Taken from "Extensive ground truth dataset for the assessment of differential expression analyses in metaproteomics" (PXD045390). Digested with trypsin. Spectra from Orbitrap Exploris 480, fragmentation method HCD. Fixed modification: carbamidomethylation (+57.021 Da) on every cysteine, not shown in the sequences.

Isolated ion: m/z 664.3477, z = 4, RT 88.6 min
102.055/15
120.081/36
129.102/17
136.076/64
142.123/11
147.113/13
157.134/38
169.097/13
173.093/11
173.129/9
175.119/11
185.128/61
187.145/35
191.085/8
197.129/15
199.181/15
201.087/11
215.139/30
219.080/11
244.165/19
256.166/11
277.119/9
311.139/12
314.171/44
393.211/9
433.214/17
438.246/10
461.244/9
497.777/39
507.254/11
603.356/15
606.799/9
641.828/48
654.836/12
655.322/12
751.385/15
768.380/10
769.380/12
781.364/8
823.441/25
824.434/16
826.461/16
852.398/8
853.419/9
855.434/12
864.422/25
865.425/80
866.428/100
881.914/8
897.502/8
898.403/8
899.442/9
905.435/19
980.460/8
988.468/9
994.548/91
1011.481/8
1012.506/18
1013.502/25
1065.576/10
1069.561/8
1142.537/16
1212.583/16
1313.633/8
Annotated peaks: 147.113 y1 | 244.165 y2 | 438.246 y4 | 826.461 y7 | 897.502 y8 | 994.548 y9 | 497.777 y9++ | 1065.576 y10 | 215.139 b2 | 1069.561 b10 | 129.102 y1-H2O | 197.129 b2-H2O | 187.145 a2 | 314.171 EAI internal | 102.055 immonium E | 120.081 immonium F | 136.076 immonium Y
Hits:
1. ITEAIREQAGELDYAPAFQLGHPK, probability 90%
Formula: C119H184N32O37
Calculated monoisotopic mass: 2653.3500 Da
Explained intensity: 36%
Bond coverage: 9 of 23
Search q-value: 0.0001
Neutral mass: 2653.362 Da